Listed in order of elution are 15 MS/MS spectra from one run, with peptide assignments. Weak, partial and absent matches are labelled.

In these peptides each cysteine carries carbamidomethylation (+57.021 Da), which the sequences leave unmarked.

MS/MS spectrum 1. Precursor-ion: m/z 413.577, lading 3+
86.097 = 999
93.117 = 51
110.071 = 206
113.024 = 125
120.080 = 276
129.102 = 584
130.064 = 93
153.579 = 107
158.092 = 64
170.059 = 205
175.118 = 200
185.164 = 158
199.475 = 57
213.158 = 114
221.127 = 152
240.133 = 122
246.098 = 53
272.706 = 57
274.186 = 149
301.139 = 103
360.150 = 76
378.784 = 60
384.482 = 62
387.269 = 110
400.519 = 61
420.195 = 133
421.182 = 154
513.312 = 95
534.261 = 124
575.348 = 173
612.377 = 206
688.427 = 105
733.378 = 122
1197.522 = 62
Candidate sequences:
1. QATHLLSTLVR, 99%
Calculated monoisotopic mass: 1237.7143 Da
Observed mass: 1237.709 Da
Order taken from the database: Q1-L5, S7-T8
Ions assigned: imm. L/I (86.097); imm. H (110.071); y1 (175.118); y5 (575.348); int LV-CO (185.164); b4-NH3 (421.182); y2 (274.186); b4-H2O (420.195); b5-NH3 (534.261); int LV (213.158); y3 (387.269); y6 (688.427); y1-NH3 (158.092)

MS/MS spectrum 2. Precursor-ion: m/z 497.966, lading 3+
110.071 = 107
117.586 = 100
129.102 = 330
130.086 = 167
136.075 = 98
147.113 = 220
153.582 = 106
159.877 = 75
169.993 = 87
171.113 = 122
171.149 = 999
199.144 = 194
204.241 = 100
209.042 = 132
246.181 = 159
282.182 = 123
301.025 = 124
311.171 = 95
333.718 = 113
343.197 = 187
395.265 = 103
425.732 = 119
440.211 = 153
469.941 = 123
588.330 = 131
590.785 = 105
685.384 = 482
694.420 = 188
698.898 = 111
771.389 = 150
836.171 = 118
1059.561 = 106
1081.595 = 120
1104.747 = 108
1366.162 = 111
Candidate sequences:
1. IGNKPIAIPGGVEVK, 90%
Calculated monoisotopic mass: 1490.8821 Da
Observed mass: 1490.876 Da
Order taken from the database: I1-G2, N3-A7, G10-E13
Ions assigned: y7 (685.384); y1-H2O (129.102); y1 (147.113); b7 (694.420); y7++ (343.197); y1-NH3 (130.086); y2 (246.181); int PGGVE (440.211); y6 (588.330); int PIA (282.182); b2 (171.113); int PIAI (395.265); int PGGV (311.171)

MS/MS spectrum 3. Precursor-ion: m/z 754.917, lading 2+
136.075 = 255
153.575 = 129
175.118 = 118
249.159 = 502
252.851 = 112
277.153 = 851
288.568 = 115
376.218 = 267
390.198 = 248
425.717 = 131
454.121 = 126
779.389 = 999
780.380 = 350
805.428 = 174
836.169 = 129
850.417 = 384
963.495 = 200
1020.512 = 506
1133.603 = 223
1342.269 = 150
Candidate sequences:
1. LYVLGLAPAAHGGNR, 90%
Calculated monoisotopic mass: 1507.8259 Da
Observed mass: 1507.819 Da
Order taken from the database: L1-Y2, P8-N14
Ions assigned: y8 (779.389); b2 (277.153); y11 (1020.512); a2 (249.159); y9 (850.417); b3 (376.218); imm. Y (136.075); y8++ (390.198); y12 (1133.603); y10 (963.495); y9++ (425.717); y1 (175.118)

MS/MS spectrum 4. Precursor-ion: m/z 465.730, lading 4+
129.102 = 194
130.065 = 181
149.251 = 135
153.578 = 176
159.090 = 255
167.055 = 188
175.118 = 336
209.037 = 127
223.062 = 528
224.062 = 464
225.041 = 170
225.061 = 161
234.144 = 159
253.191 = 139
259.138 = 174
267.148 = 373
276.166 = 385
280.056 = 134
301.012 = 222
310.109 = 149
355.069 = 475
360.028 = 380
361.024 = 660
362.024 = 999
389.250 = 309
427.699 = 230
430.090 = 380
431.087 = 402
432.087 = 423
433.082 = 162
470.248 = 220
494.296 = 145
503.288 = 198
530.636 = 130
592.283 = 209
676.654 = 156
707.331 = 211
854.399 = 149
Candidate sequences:
1. FFLHHGDLTDSSNLTR, 90%
Calculated monoisotopic mass: 1858.8962 Da
Observed mass: 1858.891 Da
Order taken from the database: F1-D7, L8-D10
Ions assigned: y2 (276.166); a2 (267.148); y1 (175.118); y3 (389.250); b7++ (427.699); b10++ (592.283); y4 (503.288); y2-NH3 (259.138); b7 (854.399)

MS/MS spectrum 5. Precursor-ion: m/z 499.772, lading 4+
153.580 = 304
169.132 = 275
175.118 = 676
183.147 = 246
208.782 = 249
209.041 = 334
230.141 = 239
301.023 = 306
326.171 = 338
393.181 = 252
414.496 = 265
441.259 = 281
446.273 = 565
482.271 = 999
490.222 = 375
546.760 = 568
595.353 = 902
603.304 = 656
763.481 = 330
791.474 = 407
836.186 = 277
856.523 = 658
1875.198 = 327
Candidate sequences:
1. LRPDLPVILCTGSDQRR, 90%
Calculated monoisotopic mass: 1995.0684 Da
Observed mass: 1995.059 Da
Order taken from the database: L1-D4, P6-V7, C10-D14, Q15-R16
Ions assigned: b4 (482.271); b5 (595.353); y1 (175.118); y10++ (603.304); y9++ (546.760); b7 (791.474); y8++ (490.222); int PDL (326.171); a7 (763.481); y3++ (230.141)

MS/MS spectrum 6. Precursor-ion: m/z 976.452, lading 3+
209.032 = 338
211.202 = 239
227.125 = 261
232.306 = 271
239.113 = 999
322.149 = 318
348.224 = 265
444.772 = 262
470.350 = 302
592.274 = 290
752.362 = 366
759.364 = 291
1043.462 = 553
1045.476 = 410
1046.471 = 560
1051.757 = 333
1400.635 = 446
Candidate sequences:
1. THTNPLSFM[+15.9949]PSAAGVGSAAAFGHSAEHMK, 60%
Observed mass: 2926.334 Da
Ions assigned: b2 (239.113); y9 (1043.462); y14 (1400.635); b9 (1045.476); b3-H2O (322.149)

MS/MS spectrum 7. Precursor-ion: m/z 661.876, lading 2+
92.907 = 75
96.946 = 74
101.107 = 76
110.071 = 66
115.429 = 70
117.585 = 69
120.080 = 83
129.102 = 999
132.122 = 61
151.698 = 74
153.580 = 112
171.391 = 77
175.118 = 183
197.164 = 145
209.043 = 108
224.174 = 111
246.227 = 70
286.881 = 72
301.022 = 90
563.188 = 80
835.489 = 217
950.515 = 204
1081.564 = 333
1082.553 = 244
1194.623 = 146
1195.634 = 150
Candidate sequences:
1. KLMDASYLILR, 90%
Calculated monoisotopic mass: 1321.7428 Da
Observed mass: 1321.737 Da
Order taken from the database: K1-L2, A5-L10
Ions assigned: y9 (1081.564); y7 (835.489); y8 (950.515); y1 (175.118); b2-H2O (224.174); a1 (101.107)

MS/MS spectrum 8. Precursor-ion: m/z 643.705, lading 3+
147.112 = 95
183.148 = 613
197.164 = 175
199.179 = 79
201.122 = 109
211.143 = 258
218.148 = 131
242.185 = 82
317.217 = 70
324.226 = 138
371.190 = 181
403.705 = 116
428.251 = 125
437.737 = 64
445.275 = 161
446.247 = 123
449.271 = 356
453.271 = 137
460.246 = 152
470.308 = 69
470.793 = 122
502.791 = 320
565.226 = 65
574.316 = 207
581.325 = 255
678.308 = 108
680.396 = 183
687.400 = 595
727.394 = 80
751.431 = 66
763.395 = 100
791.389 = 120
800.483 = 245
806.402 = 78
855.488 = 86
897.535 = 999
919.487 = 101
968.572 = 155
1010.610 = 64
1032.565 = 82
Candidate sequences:
1. KISSM[+15.9949]KDLLPILEQVAK, 99%
Calculated monoisotopic mass: 1928.1016 Da
Observed mass: 1928.093 Da
Order taken from the database: K1-I2, S3-D7
Ions assigned: y8 (897.535); int LP-CO (183.148); y6 (687.400); y8++ (449.271); int LP (211.143); int PILEQ (581.325); y7 (800.483); y5 (574.316); int PILEQV (680.396); int LEQ (371.190); y4 (445.275); b9-CH4SO (968.572); b8++ (460.246); int LLP (324.226); int PILE (453.271); y2 (218.148); y4-NH3 (428.251); b7++ (403.705); y2-NH3 (201.122); b8 (919.487); y1 (147.112); b8-CH4SO (855.488); b2 (242.185); b9 (1032.565); b7 (806.402); y3 (317.217); y9 (1010.610)

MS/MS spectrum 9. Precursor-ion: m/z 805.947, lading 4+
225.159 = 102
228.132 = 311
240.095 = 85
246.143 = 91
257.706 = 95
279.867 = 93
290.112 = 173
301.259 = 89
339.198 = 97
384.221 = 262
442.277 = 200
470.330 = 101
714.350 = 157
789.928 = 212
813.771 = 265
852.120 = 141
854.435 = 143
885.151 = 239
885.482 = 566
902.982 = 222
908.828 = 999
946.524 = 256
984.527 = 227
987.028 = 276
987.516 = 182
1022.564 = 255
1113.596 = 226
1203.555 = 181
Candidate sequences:
1. GVLNIATIGRPGVPAPETPSRAPIPSTEGPLR, 90%
Calculated monoisotopic mass: 3219.7728 Da
Observed mass: 3219.759 Da
Order taken from the database: G1-L3, T7-I8, G9-R10, P11-V13, P14-A15, P16-E17, T18-E28, G29-R32
Ions assigned: y27+++ (908.828); y26+++ isotope (885.482); int LN (228.132); y19++ (987.028); y24+++ (813.771); b4 (384.221); y28+++ (946.524); y26+++ (885.151); y29+++ (984.527); y22++ (1113.596); y17++ (902.982); y15++ (789.928); y4 (442.277)

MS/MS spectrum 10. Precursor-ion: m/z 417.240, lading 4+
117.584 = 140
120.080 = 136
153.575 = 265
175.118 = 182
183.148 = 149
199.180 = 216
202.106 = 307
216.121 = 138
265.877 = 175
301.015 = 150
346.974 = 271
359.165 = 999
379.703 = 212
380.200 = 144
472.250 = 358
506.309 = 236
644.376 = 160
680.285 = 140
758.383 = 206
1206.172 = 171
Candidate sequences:
1. RSDIPLLIDHFLAR, 90%
Calculated monoisotopic mass: 1664.9362 Da
Observed mass: 1664.931 Da
Order taken from the database: R1-D3, P5-I8, D9-H10, F11-A13
Ions assigned: b3 (359.165); b4 (472.250); y4 (506.309); y6++ (379.703); y6 (758.383); y1 (175.118); imm. F (120.080)

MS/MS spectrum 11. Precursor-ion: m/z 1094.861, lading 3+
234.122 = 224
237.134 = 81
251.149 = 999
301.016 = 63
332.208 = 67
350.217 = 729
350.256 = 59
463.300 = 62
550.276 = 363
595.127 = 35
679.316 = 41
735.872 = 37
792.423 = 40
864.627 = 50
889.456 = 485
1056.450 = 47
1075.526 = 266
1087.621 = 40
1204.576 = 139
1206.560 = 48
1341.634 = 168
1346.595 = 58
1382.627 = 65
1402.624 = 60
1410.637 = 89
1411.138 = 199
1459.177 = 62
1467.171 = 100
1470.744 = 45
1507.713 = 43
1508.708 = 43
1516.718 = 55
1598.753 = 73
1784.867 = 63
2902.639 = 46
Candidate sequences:
1. IHVIGASNEQNGMFSVEKHEWPIEPFMR, 90%
Calculated monoisotopic mass: 3281.5750 Da
Observed mass: 3281.561 Da
Order taken from the database: I1-H2, G5-A6, S7-N8, E9-F14, S15-V16, E17-K18, P22-I23, P25-R28
Ions assigned: b2 (251.149); b3 (350.217); y7 (889.456); y4 (550.276); y8 (1075.526); y24++ isotope (1411.138); y10 (1341.634); y9 (1204.576); y25++ (1467.171); y24++ (1410.637); int HV (237.134); y12 (1598.753); b3-H2O (332.208); y14 (1784.867); b4 (463.300); y22++ (1346.595); y26++ (1516.718); y26-H2O++ (1507.713); y5 (679.316); b8 (792.423)

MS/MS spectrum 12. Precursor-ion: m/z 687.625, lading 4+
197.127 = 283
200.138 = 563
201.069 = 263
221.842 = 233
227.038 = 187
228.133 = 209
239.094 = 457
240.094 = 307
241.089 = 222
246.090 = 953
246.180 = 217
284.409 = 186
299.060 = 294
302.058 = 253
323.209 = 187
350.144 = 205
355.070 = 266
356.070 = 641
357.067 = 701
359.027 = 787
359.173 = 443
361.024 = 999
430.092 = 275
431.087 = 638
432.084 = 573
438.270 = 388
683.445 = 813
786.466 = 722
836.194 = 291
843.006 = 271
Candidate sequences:
1. MNLLDM[+15.9949]ETVLPHDLINAKPVVAAVK, 90%
Calculated monoisotopic mass: 2746.4761 Da
Observed mass: 2746.471 Da
Order taken from the database: M1-N2, L4-V9, P11-K18, P19-A23, V24-K25
Ions assigned: b2 (246.090); y7 (683.445); y15++ (786.466); b3 (359.173); int PVVAA (438.270); y16++ (843.006); y2 (246.180); int PHD (350.144)

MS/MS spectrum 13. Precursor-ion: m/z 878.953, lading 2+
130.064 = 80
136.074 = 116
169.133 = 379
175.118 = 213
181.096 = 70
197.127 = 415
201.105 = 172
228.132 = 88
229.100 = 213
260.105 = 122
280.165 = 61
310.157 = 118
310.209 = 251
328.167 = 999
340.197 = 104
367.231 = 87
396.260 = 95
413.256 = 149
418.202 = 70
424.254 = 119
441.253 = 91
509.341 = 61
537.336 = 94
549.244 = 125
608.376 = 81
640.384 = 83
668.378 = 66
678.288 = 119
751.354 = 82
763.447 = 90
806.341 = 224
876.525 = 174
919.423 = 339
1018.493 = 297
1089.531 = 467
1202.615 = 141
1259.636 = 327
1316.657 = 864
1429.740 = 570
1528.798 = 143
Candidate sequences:
1. MPVLGGLAVLQEMNER, 99%
Calculated monoisotopic mass: 1755.9012 Da
Observed mass: 1755.891 Da
Order taken from the database: M1-P2, N14-E15
Ions assigned: b3 (328.167); y12 (1316.657); y13 (1429.740); y9 (1089.531); int PV (197.127); int PV-CO (169.133); y7 (919.423); y11 (1259.636); y8 (1018.493); int PVL (310.209); y6 (806.341); y1 (175.118); b2 (229.100); a2 (201.105); a4 (413.256); y14 (1528.798); y10 (1202.615); y4 (549.244); y5 (678.288); int PVLGG (424.254); b3-H2O (310.157); int PVLGGL (537.336); b4 (441.253); int LGG (228.132); int PVLG (367.231); a7 (640.384); y3 (418.202); b7 (668.378)

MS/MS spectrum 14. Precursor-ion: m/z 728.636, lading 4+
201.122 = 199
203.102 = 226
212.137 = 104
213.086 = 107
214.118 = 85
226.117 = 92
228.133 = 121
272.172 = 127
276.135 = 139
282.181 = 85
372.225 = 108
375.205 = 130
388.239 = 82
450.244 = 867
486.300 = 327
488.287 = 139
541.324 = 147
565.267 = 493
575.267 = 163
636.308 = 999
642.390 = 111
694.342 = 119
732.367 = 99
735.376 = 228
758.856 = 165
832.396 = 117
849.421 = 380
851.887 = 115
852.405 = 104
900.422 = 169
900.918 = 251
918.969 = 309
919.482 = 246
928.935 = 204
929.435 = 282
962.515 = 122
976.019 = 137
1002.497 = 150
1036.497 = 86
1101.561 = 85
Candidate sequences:
1. M[+15.9949]KVILQETLEGVGHLGDLINVADGFAR, 90%
Calculated monoisotopic mass: 2910.5273 Da
Observed mass: 2910.515 Da
Order taken from the database: M1-K2, L5-D17, G24-R27
Ions assigned: y6 (636.308); y4 (450.244); y5 (565.267); y8 (849.421); b17++ (918.969); y7 (735.376); b2 (276.135); b4 (488.287); b3 (375.205); y9 (962.515); int IN (228.133); y8-NH3 (832.396); b2-CH4SO (212.137); int NV (214.118)

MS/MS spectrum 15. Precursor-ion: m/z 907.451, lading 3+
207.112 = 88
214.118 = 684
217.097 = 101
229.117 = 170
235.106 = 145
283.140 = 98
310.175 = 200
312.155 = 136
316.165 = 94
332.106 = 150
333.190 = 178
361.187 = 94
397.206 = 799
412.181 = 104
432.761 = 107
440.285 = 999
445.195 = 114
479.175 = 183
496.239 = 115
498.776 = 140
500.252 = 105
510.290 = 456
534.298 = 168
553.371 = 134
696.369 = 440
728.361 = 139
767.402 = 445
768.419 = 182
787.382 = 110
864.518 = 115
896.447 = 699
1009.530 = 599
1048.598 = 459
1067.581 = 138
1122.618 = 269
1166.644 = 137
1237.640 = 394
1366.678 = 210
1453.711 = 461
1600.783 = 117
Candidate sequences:
1. ERIEYEFYQFLEDQGESIILAK, 40%
2. SDLFKGVGEGGSTVVWMSHGDRIER at M+1, 5%
Another sequence also explains some of the peaks.
Observed mass: 2719.331 Da
Ions assigned, taking the likeliest candidate: none

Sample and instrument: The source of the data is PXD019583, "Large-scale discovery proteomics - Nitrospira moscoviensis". This sample is of Nitrospira moscoviensis origin. Sample details: run type: fraction series; strain: M-1; genome: NZ_CP011801.1; material: cells; medium: NOB mineral salts medium with nitrite; setting: membrane bioreactor, steady state; extract: soluble protein fraction, high pH reversed-phase fractionated; fraction: high pH fraction 7. Protein digestion was performed with trypsin. Note that the instrument was Q Exactive.